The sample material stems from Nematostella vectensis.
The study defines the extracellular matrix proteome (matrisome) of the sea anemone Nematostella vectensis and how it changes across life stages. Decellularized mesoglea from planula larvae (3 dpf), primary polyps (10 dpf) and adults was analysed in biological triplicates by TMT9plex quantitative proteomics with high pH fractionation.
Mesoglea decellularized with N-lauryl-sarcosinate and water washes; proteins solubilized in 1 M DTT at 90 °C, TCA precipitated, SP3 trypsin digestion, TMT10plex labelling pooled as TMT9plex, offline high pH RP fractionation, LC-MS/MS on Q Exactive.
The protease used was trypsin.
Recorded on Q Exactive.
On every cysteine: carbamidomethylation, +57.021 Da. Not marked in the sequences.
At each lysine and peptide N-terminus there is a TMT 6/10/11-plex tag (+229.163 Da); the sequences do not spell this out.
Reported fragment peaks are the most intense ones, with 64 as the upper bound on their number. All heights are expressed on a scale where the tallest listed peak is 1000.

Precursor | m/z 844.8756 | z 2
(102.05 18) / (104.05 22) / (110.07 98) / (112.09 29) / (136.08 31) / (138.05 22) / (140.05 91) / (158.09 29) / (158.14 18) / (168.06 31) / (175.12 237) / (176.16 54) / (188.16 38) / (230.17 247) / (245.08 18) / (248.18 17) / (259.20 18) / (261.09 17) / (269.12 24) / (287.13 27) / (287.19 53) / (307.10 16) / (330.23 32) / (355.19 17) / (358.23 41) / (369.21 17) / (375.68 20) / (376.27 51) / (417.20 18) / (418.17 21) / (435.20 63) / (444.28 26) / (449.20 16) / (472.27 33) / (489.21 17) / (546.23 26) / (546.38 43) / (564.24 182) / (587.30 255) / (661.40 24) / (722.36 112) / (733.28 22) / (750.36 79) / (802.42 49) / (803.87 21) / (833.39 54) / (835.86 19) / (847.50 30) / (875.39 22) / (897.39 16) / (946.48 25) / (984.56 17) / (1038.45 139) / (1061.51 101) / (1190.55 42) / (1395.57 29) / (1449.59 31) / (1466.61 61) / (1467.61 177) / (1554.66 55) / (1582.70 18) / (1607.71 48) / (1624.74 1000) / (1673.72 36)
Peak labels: y1 (175.12); y3 (435.20); y4 (564.24); b1 (287.19); b2 (358.23); b3 (472.27); b4 (587.30); b5 (750.36); b6 (897.39); y1-NH3 (158.09); y2-NH3 (287.13); y3-NH3 (418.17); y4-H2O (546.23); y7-CH4SO (875.39); y8-CH4SO (1038.45); b6-CH4SO (833.39); b7-CH4SO (946.48); b8-CH4SO (1061.51); b9-CH4SO (1190.55); a1 (259.20); a2 (330.23); a3 (444.28); a5 (722.36); precursor-H2O++ (835.86); imm(E) (102.05); imm(M) (104.05); imm(R-NH3) (112.09); imm(Y) (136.08); whole tag (230.17)
Putative peptide: GANDYM[Oxidation]LDEMER
Posterior probability: 0.99
Elemental formula: C66[13C]4H110N17[15N]O26S2; Mass error: -1.1 ppm; Intensity explained: 47%; Backbone bonds with an ion: 9 of 11; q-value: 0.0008; From protein: T-complex protein 1 subunit alpha (NEMVEDRAFT_v1g109595, A7S924); Observed mass: 1687.737 Da